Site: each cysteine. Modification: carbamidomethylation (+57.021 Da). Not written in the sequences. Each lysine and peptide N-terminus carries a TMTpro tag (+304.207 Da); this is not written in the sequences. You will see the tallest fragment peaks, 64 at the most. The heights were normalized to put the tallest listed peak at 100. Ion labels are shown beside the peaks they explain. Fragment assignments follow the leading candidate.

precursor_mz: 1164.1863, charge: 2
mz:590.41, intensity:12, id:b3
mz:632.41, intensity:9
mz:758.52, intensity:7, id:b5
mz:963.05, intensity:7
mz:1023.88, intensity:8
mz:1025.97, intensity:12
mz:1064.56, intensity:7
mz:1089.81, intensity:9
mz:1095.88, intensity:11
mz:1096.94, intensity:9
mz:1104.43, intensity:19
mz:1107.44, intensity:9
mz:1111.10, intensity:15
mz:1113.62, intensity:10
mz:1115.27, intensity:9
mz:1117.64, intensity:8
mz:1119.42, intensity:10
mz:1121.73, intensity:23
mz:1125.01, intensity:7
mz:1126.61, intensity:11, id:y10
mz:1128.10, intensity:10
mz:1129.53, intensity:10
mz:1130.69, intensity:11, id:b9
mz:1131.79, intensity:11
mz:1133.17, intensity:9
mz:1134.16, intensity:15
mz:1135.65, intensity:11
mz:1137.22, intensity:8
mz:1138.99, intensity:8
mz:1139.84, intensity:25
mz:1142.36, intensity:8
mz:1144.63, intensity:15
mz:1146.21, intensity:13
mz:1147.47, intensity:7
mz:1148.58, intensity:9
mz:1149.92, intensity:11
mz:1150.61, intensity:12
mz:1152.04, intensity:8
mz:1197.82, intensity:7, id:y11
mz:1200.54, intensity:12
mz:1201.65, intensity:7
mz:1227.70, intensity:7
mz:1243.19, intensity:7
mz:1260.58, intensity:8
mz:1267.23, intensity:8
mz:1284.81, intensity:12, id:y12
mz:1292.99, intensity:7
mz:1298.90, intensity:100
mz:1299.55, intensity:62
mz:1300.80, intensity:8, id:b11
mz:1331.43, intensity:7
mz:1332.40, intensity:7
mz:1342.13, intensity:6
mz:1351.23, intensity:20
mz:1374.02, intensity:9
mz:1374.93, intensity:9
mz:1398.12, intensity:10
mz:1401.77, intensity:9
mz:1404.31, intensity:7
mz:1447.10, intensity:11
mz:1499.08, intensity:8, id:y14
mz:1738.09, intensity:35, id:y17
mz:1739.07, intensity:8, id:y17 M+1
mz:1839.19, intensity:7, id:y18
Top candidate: ALTPAATLSAVQNLVVEGLR
Probability: 90%
Mods: only the fixed ones | Calculated mass: 2326.3545 Da | Matched intensity: 15% | Organism: Homo sapiens | Neutral mass: 2326.358 Da | Order not shown by the fragments: A1-L2, P4-A5, T7-L8, Q12-R20

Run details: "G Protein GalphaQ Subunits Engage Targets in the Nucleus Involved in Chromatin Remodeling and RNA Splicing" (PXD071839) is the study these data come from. Sample species: Homo sapiens. Sample details: strain: HEK293A; material: cells; extract: streptavidin pulldown of biotinylated proteins; multiplexed conditions: Galphaq(Q209L)-TurboID, Galphaq(wild type)-TurboID, TurboID-CaaX control. Protein digestion was performed with trypsin. Acquisition: CID on Orbitrap Fusion. Fragment masses are of low resolution, good to about 0.5 m/z.